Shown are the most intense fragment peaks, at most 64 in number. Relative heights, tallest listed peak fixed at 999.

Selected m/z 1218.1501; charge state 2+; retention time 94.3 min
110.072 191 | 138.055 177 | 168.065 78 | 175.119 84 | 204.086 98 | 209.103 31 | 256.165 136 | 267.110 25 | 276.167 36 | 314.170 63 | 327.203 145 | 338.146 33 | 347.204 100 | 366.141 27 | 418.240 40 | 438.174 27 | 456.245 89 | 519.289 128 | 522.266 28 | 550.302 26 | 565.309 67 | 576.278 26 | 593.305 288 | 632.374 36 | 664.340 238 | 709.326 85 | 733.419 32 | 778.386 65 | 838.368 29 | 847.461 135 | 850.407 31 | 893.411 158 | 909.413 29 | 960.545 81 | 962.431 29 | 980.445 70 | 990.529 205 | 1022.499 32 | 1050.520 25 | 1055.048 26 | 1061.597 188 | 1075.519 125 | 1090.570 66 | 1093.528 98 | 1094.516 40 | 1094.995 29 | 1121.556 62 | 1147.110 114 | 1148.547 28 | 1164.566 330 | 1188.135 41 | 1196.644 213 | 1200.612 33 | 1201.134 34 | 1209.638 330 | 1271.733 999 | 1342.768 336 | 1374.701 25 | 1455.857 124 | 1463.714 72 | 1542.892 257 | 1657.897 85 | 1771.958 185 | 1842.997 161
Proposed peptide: [Carbamyl]-VIAEHANDSLAPITLNTITAATR [0.99]
Elemental formula: C104H175N31O36 | Calculated monoisotopic mass: 2434.2816 Da | Error: +1.7 ppm | Protein's organism: Homo sapiens | Order taken from the database: P12-I13
Fragment matches: imm H at 110.072, y(1) at 175.119, HA internal at 209.103, b(2) at 256.165, EH internal at 267.110, y(2) at 276.167, IAE internal at 314.170, b(3) at 327.203, AEH internal at 338.146, y(3) at 347.204, y(4) at 418.240, HAND internal at 438.174, b(4) at 456.245, y(5) at 519.289, a(5) at 565.309, b(5) at 593.305, y(6) at 632.374, b(6) at 664.340, y(7) at 733.419, b(7) at 778.386, y(8) at 847.461, b(8) at 893.411, y(9) at 960.545, b(9)-H2O at 962.431, b(9) at 980.445, y(19)^2+ at 990.529, y(20)^2+ at 1055.048, y(10) at 1061.597, b(10)-H2O at 1075.519, y(21)^2+ at 1090.570, b(10) at 1093.528, y(22)^2+ at 1147.110, b(11) at 1164.566, precursor-NH3^2+ at 1209.638, y(12) at 1271.733, y(13) at 1342.768, b(13) at 1374.701, y(14) at 1455.857, y(15) at 1542.892, y(17) at 1771.958, y(18) at 1842.997

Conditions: The sample comes from Homo sapiens. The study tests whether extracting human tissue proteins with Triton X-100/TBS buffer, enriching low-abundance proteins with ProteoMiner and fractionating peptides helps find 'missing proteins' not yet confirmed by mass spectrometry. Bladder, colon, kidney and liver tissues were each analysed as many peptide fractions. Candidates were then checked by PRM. The experiment used HCD for fragmentation.